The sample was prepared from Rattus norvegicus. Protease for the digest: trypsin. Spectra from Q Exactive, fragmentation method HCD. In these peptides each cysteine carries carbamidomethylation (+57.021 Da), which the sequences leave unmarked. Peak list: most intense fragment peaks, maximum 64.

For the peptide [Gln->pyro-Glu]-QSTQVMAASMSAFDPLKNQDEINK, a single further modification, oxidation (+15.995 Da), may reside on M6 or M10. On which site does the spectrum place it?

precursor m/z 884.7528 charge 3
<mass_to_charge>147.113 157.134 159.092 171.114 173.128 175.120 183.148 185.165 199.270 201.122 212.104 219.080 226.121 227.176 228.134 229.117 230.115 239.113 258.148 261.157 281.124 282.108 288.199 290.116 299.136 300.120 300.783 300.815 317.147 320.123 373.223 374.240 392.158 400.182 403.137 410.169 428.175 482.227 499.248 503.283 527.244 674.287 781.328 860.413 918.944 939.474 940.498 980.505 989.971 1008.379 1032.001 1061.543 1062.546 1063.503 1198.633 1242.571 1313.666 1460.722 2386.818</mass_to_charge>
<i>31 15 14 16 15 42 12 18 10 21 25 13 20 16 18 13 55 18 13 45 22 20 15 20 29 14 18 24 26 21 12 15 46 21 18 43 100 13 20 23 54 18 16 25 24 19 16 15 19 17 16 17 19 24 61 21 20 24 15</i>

Fits M6, not M10: b6 at 674.287, y16++ at 918.944 and y18++ at 989.971. M6 carries the modification: [Gln->pyro-Glu]-QSTQVM[Oxidation]AASMSAFDPLKNQDEINK.

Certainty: high
Fragment annotation:
ion	m/z
y1	147.113
y2	261.157
y3	374.240
y4	503.283
y7	860.413
y10	1198.633
y11	1313.666
y12	1460.722
y16++	918.944
y18++	989.971
y19++	1063.503
b3	300.120
b4	428.175
b5	527.244
b6	674.287
b3-H2O	282.108
b4-H2O	410.169
a4	400.182
a5	499.248
int(TQ-H2O)	212.104
int(M[Oxidation]A)	219.080
int(QV)	228.134
int(TQ)	230.115
int(M[Oxidation]AA)	290.116
int(STQ-H2O)	299.136
int(STQ)	317.147